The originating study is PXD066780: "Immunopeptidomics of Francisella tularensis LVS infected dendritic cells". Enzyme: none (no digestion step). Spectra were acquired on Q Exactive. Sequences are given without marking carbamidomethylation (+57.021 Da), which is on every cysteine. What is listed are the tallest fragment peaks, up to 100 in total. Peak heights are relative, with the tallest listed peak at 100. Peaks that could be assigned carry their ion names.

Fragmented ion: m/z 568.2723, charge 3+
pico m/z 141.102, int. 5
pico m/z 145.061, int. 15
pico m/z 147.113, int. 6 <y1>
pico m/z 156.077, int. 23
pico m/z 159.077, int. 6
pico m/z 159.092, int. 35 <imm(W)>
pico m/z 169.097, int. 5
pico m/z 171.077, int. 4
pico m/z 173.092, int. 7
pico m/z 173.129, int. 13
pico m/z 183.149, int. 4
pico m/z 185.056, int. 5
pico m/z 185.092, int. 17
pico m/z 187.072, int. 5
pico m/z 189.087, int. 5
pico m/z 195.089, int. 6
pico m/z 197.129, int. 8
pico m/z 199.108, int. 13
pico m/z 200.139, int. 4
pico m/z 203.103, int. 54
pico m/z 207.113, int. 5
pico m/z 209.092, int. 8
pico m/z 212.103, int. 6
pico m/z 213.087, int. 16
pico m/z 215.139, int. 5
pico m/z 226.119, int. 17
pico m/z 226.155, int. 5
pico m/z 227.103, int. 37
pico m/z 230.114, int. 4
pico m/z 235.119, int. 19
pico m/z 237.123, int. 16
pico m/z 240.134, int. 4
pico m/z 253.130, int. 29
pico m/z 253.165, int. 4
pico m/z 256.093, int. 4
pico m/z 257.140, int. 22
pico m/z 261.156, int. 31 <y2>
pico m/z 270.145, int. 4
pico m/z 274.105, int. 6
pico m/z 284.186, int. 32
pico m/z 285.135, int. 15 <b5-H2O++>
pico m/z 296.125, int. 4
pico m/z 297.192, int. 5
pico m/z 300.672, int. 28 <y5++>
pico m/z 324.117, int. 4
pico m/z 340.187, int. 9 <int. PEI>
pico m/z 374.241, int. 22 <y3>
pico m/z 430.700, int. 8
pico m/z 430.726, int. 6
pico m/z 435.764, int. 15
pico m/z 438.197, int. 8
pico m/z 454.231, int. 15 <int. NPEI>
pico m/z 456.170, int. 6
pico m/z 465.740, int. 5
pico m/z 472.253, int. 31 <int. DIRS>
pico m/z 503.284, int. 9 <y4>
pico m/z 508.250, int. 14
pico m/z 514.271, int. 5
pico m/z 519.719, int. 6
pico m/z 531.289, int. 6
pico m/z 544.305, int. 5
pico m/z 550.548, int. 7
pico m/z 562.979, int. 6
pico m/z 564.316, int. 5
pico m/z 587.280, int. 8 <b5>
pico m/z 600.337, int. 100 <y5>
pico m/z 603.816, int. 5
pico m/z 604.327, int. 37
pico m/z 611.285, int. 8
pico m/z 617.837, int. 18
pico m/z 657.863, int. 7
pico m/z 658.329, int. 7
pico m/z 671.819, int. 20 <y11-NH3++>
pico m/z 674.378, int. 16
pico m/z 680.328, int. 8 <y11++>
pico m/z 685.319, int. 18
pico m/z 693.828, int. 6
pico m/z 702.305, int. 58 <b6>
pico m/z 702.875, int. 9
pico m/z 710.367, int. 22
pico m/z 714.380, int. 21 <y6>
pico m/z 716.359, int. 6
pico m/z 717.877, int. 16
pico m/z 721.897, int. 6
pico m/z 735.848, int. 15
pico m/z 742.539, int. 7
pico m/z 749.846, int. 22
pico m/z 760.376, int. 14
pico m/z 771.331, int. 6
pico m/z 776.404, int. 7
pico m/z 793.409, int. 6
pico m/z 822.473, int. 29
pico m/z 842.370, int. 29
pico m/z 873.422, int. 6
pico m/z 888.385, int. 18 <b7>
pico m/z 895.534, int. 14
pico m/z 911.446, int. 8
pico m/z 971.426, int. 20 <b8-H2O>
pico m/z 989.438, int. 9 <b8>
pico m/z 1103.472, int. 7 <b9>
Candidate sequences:
1) DDIRSDWTNPEINK	99%
PTMs: none
Theoretical neutral mass: 1701.7958 Da
Backbone bonds with an ion: 10 of 13
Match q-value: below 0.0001